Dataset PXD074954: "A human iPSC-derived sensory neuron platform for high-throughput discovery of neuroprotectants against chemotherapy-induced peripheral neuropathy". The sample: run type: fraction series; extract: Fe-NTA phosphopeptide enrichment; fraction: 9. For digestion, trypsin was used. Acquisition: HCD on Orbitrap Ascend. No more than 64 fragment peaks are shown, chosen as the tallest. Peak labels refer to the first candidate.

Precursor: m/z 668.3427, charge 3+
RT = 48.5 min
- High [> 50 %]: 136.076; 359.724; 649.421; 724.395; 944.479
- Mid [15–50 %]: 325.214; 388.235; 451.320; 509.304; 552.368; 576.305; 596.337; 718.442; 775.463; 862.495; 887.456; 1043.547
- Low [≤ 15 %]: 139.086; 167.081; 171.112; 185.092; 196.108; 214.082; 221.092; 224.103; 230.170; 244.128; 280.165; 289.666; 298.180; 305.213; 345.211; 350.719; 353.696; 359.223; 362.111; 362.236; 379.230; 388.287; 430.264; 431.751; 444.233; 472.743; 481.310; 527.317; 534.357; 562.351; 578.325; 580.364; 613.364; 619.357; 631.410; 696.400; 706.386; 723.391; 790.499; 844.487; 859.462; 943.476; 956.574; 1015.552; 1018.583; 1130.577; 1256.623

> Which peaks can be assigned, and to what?
ion	m/z
immonium Y	136.076
int(YG)	221.092
int(GVS)	244.128
cleaved tag	305.213
y3^2	325.214
y4-H3PO4^2	359.724
b1	362.236
y5-H3PO4^2	388.235
y6-H3PO4^2	431.751
y1	451.320
a2	481.310
b2	509.304
y2-H2O	534.357
y2	552.368
b3-H2O	578.325
b3	596.337
y3-H2O	631.410
y3	649.421
a4	696.400
b4-H2O	706.386
y4-H3PO4	718.442
b4	724.395
y5-H3PO4	775.463
a5	859.462
y6-H3PO4	862.495
b5	887.456
b6	944.479
a7	1015.552
y8-H3PO4	1018.583
b7	1043.547
b8	1130.577
b10-H3PO4	1256.623

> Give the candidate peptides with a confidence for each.
[TMTpro]-GFSQYGVSGS[Phospho]PTK[TMTpro] - very high

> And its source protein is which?
GATOR2 complex protein MIOS (MIOS, Q9NXC5), residues 757 to 769.

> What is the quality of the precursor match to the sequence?
The deviation from the calculated m/z of 668.3425 is +0.2 ppm.

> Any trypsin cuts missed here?
No, none.